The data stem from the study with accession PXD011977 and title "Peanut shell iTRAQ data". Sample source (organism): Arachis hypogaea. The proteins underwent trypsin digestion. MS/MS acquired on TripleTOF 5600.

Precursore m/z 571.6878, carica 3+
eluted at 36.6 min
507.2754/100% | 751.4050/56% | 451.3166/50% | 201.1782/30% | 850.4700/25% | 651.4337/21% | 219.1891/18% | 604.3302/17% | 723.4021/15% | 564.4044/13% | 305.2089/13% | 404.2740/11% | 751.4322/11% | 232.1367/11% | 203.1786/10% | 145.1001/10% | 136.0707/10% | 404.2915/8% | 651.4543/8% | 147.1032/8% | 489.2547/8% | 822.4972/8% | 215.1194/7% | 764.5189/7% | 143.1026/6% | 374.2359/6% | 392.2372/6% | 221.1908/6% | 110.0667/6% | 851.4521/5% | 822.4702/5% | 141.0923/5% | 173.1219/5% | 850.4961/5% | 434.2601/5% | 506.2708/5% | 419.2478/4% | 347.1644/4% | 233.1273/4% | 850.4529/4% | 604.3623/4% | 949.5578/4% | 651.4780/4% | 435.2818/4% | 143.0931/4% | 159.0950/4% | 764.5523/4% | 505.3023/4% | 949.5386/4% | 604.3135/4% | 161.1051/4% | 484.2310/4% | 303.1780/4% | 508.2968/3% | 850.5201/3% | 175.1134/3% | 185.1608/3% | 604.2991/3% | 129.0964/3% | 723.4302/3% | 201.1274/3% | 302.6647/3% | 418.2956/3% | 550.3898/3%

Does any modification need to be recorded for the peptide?
The answer is yes: an iTRAQ 8-plex tag on the N-terminus and an iTRAQ 8-plex tag on K10.

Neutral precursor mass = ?
1712.042 Da, the result of (m/z minus 1.00728) times 3.

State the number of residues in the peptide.
Its length is 10 residues.

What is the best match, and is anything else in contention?
[+304.2054]-SDPFVVLSLK[+304.2054] (99%)

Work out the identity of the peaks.
  451.3166 y1
  564.4044 y2
  651.4337 y3
  764.5189 y4
  392.2372 b1
  507.2754 b2
  604.3302 b3
  751.4050 b4
  850.4529 b5
  949.5386 b6
  489.2547 b2-H2O
  723.4021 a4
  822.4702 a5

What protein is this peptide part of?
Synaptotagmin (Ahy_A01g001268, A0A445EMS9), residues 469 to 478.

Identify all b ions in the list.
b1, b2, b3, b4, b5 and b6.

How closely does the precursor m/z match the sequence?
m/z calculated: 571.6851. Resulting error: +4.8 ppm.

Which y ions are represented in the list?
y1, y2, y3 and y4.